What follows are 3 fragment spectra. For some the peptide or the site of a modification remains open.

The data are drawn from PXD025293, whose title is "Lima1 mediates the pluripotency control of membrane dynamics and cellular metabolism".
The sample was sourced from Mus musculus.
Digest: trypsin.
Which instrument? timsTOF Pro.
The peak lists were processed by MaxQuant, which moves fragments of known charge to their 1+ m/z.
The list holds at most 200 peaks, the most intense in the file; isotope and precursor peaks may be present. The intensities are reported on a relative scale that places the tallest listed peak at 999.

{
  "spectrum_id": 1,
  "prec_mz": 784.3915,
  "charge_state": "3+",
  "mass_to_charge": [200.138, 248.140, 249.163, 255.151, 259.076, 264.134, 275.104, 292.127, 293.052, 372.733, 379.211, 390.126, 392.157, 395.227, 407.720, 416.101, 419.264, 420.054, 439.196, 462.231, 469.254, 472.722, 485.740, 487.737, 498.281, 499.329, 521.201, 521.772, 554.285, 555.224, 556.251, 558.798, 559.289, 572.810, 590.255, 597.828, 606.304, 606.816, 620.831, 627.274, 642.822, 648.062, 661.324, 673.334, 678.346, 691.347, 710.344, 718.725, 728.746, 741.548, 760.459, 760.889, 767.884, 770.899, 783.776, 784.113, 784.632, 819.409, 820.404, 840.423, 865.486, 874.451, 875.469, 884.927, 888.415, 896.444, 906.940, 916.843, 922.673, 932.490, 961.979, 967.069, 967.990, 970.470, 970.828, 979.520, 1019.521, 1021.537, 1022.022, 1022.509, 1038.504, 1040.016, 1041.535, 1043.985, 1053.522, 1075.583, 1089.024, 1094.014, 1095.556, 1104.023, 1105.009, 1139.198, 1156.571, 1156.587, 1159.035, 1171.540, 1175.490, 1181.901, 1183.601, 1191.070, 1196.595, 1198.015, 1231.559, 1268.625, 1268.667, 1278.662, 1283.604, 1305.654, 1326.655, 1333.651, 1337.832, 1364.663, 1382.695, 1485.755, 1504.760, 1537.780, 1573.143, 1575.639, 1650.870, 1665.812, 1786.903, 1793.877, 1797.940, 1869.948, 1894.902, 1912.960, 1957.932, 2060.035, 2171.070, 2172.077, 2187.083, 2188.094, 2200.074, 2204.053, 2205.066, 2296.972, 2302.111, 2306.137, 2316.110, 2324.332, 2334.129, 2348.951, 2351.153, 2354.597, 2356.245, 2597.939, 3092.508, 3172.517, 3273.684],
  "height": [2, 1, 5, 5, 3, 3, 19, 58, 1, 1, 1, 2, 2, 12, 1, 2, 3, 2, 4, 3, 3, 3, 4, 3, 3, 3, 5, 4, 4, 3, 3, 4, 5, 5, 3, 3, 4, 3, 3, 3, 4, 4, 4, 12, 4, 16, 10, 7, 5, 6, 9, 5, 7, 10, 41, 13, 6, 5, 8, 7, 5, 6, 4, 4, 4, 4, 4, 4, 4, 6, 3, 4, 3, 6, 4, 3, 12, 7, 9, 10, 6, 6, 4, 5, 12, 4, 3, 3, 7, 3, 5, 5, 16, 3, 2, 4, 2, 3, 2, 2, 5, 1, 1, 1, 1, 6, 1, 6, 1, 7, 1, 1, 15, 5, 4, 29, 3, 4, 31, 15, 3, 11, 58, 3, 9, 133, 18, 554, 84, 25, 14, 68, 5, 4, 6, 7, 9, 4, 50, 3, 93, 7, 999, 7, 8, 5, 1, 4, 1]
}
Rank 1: YQFDFLRPQHSLFNYFTK (prob. 0.99)
Peak assignments: y3 at 395.227; y6 at 819.409; y7 at 932.490; y8 at 1019.521; y9 at 1156.571; y10++ at 642.822; y11++ at 691.347; y12 at 1537.780; y13 at 1650.870; y14 at 1797.940; y15 at 1912.960; y16 at 2060.035; y17 at 2188.094; b2 at 292.127; b3 at 439.196; b7 at 970.470; b7++ at 485.740; b11++ at 710.344; b13++ at 840.423; b14 at 1793.877; y11-NH3 at 1364.663; y12-NH3++ at 760.889; y17-NH3 at 2171.070; b2-NH3 at 275.104; b16-NH3++ at 1043.985; b17-H2O++ at 1094.014; a2 at 264.134; p at 2351.153; internal-SLFN at 462.231; y17-NH3 13C at 2172.077

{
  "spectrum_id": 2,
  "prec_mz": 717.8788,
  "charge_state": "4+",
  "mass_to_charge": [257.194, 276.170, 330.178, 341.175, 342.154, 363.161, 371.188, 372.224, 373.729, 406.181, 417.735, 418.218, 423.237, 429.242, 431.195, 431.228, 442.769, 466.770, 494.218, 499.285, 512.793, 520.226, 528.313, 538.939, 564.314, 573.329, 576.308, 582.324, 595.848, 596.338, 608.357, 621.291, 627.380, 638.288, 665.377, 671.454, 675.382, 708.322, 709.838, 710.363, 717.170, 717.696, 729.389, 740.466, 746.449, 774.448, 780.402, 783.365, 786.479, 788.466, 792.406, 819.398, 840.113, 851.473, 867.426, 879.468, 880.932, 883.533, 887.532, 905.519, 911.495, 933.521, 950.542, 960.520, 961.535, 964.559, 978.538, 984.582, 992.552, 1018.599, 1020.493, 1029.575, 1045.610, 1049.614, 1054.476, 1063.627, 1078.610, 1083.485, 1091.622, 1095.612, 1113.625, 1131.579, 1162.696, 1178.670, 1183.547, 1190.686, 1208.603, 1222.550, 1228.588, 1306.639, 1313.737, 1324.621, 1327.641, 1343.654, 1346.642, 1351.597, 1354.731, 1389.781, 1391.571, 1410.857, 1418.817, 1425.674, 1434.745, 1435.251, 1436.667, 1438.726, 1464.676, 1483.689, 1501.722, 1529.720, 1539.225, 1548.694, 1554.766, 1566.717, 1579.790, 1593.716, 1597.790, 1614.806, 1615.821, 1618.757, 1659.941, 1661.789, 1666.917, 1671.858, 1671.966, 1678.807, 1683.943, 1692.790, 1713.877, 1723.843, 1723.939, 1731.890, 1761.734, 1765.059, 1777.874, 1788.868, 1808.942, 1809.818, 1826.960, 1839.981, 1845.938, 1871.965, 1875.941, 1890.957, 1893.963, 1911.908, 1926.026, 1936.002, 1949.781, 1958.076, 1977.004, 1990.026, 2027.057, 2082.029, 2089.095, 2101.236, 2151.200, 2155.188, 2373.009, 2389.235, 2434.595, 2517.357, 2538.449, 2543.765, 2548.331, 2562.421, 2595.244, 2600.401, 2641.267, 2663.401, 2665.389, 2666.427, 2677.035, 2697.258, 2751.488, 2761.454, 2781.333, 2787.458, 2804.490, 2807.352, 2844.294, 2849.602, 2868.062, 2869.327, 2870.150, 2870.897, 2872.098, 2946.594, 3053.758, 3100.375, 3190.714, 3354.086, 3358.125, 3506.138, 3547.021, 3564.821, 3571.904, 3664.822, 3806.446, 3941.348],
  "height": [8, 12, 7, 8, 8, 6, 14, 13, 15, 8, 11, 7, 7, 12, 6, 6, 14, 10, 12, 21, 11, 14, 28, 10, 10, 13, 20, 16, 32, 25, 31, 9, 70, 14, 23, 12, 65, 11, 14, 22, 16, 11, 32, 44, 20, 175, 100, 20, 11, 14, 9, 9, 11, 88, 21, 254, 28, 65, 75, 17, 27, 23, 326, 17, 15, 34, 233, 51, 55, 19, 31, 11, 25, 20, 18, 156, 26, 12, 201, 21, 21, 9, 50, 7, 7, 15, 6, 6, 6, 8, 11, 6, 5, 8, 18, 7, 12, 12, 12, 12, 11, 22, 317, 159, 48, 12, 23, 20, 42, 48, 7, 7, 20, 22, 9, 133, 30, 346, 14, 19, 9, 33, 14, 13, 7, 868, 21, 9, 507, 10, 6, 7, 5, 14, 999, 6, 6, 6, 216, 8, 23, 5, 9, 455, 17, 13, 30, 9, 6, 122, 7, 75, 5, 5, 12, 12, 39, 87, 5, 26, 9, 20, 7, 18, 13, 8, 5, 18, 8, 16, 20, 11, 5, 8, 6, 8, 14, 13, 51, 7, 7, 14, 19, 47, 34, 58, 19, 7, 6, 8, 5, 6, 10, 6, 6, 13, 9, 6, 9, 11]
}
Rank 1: GFFKKGDVVIVLT(-18.01)GWRPGSGFTNTM(+15.99)R (prob. 0.20); GFFKKGDVVIVLTGWRPGS(-18.01)GFTNTM(+15.99)R (prob. 0.15)
Too few site-determining ions to place the modification firmly.
Peak assignments, assuming the first: y5 at 638.288; y10 at 1083.485; y12 at 1425.674; y14++ at 783.365; y15 at 1678.807; y16 at 1777.874; y17 at 1890.957; y18 at 1990.026; y19 at 2089.095; y22 at 2389.235; b5 at 608.357; b6 at 665.377; b7 at 780.402; b8 at 879.468; b9 at 978.538; b10 at 1091.622; b11 at 1190.686; b11++ at 595.848; y11-NH3 at 1222.550; y13-H2O at 1464.676; y14-CH4SO at 1501.722; y14-NH3 at 1548.694; y15-CH4SO at 1614.806; y15-NH3 at 1661.789; y16-CH4SO at 1713.877; y16-NH3++ at 880.932; y17-CH4SO at 1826.960; y18-CH4SO at 1926.026; y24-CH4SO at 2600.401; b9-H2O at 960.520; b17-NH3++ at 933.521; b18-H2O++ at 961.535; a8 at 851.473; a9 at 950.542; a10 at 1063.627; a11 at 1162.696; p++ at 1434.745; internal-KK at 257.194; internal-FK at 276.170; internal-FFK at 423.237; internal-KKGD at 429.242; p++ 13C at 1435.251; y15-CH4SO 13C at 1615.821

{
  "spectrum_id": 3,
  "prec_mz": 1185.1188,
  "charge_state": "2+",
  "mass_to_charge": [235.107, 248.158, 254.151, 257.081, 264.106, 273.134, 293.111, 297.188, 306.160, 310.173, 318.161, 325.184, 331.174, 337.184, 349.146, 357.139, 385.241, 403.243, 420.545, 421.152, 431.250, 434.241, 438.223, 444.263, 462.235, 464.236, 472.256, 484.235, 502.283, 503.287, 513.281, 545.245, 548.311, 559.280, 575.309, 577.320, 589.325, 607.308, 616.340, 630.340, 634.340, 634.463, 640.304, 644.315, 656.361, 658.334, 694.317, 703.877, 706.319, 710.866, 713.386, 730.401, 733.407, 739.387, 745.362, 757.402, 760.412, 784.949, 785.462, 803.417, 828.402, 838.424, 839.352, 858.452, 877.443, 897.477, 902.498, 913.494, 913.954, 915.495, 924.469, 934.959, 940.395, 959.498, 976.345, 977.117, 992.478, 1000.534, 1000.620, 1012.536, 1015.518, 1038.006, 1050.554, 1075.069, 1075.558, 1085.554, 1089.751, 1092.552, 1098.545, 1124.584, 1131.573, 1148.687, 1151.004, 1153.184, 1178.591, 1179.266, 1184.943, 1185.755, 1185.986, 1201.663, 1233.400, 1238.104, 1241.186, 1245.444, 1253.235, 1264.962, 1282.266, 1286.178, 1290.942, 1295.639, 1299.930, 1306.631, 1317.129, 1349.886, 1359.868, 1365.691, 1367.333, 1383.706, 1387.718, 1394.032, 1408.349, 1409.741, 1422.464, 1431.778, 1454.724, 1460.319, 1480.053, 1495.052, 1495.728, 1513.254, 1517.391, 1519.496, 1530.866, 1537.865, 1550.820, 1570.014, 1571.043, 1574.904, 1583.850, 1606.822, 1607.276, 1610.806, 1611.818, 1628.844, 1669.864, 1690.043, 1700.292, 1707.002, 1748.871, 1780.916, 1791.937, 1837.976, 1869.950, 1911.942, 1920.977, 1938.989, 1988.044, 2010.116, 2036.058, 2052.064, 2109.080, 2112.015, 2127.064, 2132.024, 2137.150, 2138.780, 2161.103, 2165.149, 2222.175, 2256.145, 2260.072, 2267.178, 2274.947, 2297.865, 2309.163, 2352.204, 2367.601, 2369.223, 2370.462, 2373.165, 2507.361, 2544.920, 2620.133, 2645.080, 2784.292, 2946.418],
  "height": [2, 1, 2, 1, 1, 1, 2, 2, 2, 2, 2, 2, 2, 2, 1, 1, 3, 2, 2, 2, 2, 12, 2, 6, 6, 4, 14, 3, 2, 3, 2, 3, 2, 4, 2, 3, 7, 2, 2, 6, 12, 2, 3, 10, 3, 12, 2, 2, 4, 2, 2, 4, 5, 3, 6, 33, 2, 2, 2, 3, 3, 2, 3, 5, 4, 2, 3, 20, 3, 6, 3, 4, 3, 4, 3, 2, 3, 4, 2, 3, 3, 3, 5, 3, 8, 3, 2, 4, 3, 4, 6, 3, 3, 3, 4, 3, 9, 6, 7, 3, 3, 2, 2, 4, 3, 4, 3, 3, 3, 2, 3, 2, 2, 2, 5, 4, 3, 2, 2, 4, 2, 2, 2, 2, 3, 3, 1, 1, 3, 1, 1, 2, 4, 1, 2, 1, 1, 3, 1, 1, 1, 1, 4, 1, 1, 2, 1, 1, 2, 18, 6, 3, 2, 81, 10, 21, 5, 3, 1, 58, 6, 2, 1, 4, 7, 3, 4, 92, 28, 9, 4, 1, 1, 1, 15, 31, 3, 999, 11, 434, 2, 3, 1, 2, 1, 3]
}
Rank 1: IPNFWVTTFVNHPQVSALLGE (prob. 0.90)
Peak assignments: y4 at 431.250; y5 at 502.283; y6 at 589.325; y9 at 913.494; y10 at 1050.554; y20 at 2256.145; b3 at 325.184; b4 at 472.256; b5 at 658.334; b6 at 757.402; b7 at 858.452; b8 at 959.498; b15 at 1780.916; b17 at 1938.989; b18 at 2052.064; b19 at 2165.149; b20 at 2222.175; b6-H2O at 739.387; b17-H2O at 1920.977; a4 at 444.263; a5 at 630.340; a19 at 2137.150; p at 2369.223